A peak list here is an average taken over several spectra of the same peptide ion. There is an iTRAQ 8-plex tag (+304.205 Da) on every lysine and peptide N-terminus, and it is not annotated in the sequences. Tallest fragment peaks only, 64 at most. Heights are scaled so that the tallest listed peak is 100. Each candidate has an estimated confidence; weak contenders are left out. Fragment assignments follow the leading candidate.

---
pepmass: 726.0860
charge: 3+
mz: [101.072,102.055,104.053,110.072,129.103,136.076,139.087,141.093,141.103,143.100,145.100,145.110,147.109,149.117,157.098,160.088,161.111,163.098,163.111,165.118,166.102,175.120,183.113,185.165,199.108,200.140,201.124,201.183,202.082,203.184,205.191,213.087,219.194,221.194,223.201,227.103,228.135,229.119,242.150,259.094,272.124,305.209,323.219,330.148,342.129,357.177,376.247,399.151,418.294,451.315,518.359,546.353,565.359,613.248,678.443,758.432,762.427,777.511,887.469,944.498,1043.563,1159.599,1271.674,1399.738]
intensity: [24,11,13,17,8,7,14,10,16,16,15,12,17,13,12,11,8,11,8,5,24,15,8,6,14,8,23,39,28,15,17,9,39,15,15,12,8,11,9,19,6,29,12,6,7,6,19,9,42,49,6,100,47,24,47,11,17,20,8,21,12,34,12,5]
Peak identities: y1 +K (451.315), y2 +N (565.359), y3 +L (678.443), y4 +V (777.511), b1 +L (418.294), b2 +Q (546.353), b4 +PD (758.432), b5 +E (887.469), b6 +G (944.498), b7 +V (1043.563), b9 +DI (1271.674), b10 +Q (1399.738), a2 (518.359), int GVD (272.124), int PDE (342.129), int DIQ (357.177), int PDEG (399.151), int PDEGVD (613.248), immonium Q (101.072), immonium E (102.055), intact tag (305.209)
Candidate sequences:
  LQPDEGVDIQVLNK (prob. 0.99)
Modified residues: only the fixed ones | Chemical formula: C82[13C]14H162N24[15N]2O30 | Calculated monoisotopic mass: 2175.2361 Da | Matched intensity: 44% | Protein: Glucose-6-phosphate 1-dehydrogenase (zwf, P0AC53) | Position in protein: 376-389

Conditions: Species sampled: Escherichia coli. Peptide fragmentation: HCD.